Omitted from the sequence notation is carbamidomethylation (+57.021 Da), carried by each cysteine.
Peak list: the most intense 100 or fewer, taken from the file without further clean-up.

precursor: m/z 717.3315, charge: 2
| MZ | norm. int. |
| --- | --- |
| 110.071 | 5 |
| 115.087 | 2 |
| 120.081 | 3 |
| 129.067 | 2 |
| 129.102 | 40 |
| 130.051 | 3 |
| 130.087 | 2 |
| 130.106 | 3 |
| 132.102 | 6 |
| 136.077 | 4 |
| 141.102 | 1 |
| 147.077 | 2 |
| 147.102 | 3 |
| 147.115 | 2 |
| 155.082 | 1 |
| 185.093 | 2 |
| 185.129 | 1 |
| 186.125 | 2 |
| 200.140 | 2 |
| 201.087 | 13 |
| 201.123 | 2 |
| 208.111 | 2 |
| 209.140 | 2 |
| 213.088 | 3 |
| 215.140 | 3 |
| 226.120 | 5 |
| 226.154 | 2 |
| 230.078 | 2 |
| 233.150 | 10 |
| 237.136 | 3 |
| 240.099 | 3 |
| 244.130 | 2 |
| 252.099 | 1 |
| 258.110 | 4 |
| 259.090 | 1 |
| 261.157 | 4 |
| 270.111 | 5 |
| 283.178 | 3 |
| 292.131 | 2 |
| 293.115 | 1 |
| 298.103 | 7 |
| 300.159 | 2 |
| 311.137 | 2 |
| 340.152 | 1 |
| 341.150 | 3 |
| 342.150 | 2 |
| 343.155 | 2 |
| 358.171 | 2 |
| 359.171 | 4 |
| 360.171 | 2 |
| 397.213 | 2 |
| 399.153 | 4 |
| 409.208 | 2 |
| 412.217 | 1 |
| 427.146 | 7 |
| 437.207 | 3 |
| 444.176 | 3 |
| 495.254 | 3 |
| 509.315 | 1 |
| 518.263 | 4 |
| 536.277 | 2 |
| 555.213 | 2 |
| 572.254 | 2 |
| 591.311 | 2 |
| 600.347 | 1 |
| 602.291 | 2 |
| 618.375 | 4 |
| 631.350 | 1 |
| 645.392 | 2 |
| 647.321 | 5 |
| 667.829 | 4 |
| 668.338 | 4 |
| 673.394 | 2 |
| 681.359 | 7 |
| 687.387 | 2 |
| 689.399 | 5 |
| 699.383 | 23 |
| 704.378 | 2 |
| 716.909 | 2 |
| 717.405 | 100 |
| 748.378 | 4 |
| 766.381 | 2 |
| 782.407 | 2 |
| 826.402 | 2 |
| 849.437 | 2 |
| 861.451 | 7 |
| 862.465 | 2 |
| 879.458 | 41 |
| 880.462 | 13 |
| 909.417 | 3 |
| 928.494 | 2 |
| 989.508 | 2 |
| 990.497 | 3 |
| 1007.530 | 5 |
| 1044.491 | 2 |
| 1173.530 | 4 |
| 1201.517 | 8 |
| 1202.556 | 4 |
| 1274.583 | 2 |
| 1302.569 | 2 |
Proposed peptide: [-17.0265]-QDAEQPTRYETL
P(correct): 0.99
Monoisotopic mass: 1432.6470 Da | Matched intensity: 30% | Cleavages seen: 8 of 11 | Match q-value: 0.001 | Protein: Mitochondrial adenyl nucleotide antiporter SLC25A24 (SLC25A24, Q6NUK1) | Position in protein: 16-27 | Measured neutral mass: 1432.648 Da
What each peak is:
| m/z | ion |
|---|---|
| 132.102 | y1 |
| 136.077 | immonium Y |
| 215.140 | y2-H2O |
| 233.150 | y2 |
| 270.111 | a3 |
| 298.103 | b3 |
| 399.153 | a4 |
| 427.146 | b4 |
| 444.176 | internal DAEQ |
| 495.254 | y8-H2O++ |
| 555.213 | b5 |
| 647.321 | internal PTRYE |
| 681.359 | y5 |
| 782.407 | y6 |
| 861.451 | y7-H2O |
| 879.458 | y7 |
| 880.462 | y7 iso1 |
| 909.417 | b8 |
| 989.508 | y8-H2O |
| 990.497 | y8-NH3 |
| 1007.530 | y8 |
| 1201.517 | b10 |
| 1302.569 | b11 |

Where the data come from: Source species: Homo sapiens. Conditions of this sample: strain: BT245; material: cells; genotype: H3K27M knockout (mutant H3F3A allele disrupted); health: diffuse midline glioma, H3K27-altered; treatment: untreated; medium: tumour stem medium; extract: HLA class I immunoprecipitation (W6/32). Digestion enzyme: none used. Run on Orbitrap Exploris 480, fragmented with HCD.